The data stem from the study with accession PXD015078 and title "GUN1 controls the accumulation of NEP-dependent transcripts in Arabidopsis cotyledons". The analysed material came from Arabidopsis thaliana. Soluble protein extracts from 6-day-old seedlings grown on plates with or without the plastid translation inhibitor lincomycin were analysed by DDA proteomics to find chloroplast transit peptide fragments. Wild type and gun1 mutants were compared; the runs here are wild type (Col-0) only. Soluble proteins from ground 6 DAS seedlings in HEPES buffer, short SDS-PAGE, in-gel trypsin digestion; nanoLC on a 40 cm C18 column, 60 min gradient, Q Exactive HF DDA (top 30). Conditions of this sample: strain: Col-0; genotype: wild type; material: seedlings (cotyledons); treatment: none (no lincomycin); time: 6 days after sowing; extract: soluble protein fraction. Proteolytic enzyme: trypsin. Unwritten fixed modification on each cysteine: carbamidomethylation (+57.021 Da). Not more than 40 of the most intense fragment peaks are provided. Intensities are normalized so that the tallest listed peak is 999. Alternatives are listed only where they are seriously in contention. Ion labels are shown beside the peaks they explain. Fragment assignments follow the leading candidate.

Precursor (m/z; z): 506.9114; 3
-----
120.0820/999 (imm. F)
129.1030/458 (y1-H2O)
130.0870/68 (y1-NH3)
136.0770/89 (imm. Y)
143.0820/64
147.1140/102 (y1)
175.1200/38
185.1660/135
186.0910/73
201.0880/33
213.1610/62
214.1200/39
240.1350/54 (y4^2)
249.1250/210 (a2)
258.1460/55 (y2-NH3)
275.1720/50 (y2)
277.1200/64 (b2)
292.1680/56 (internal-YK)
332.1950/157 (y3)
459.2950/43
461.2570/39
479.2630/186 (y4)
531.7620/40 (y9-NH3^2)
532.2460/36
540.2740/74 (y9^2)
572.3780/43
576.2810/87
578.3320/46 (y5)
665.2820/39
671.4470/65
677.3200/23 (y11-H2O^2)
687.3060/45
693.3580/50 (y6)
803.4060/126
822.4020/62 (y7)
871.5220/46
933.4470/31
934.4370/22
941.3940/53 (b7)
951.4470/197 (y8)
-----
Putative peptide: FEYKEEDVFGQK [0.99]
Mods: none
Formula: C70H99N15O23
Explained intensity: 74%
Cleavages seen: 10 of 11
Residues whose order the peaks leave open: F1-E2